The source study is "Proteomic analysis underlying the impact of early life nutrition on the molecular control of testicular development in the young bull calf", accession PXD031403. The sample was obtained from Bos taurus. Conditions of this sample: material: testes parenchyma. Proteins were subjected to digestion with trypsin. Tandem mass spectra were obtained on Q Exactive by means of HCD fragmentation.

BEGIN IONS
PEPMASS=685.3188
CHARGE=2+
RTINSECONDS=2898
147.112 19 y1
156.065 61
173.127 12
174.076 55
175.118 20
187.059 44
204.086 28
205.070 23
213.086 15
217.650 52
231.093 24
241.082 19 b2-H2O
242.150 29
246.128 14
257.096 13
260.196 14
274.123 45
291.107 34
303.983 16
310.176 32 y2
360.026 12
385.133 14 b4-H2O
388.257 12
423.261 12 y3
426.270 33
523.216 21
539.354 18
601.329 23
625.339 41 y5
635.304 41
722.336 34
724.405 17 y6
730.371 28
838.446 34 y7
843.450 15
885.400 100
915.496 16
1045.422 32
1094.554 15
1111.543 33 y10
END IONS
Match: EESGENVAMIYK (prob. 0.99)
Modifications: none | Chemical formula: C58H92N14O22S | Theoretical neutral mass: 1368.6231 Da | Error: -0.1 ppm | Intensity explained: 20% | Backbone bonds with an ion: 7 of 11 | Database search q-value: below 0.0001 | Source protein: F-box only protein 7 (FBXO7, Q2T9S7) | Observed mass: 1368.623 Da